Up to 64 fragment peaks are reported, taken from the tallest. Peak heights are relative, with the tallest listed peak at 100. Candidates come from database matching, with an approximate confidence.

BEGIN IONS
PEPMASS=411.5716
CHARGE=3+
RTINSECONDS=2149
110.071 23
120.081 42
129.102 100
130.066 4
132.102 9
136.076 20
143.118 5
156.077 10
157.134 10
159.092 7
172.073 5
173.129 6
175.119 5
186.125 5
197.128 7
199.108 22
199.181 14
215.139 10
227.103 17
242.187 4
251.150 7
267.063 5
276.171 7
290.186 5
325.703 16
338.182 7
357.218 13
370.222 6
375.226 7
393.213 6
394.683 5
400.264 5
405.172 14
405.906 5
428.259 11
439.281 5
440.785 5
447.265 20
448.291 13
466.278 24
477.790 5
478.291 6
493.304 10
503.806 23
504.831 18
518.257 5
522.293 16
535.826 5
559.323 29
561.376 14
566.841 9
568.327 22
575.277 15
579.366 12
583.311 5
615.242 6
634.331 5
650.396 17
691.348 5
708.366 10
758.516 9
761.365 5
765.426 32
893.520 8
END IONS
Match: PELKDALKRY, 0.99
Mods: none; Share of listed intensity explained: 35%; Protein match: Ubiquitin carboxyl-terminal hydrolase 14 (USP14, P54578); Protein positions: 127-136; Measured neutral mass: 1231.693 Da; Order not fixed by the main ion series: R9-Y10
Annotation: 136.076 is immonium Y; 199.108 is a2+; 227.103 is b2+; 290.186 is y4++; 325.703 is y5++; 338.182 is y2+; 447.265 is y7++; 466.278 is y3+; 503.806 is y8++; 559.323 is y9-H2O++; 568.327 is y9++; 579.366 is y4+; 583.311 is b5+; 650.396 is y5+; 765.426 is y6+; 893.520 is y7+

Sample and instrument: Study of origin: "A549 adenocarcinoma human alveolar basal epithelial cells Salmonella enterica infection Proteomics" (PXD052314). Species in the dataset: Escherichia coli and Homo sapiens. Sample details: strain: A549; material: cells. Digestion enzyme: none used. Instrument: Orbitrap Exploris 480; fragmentation: HCD.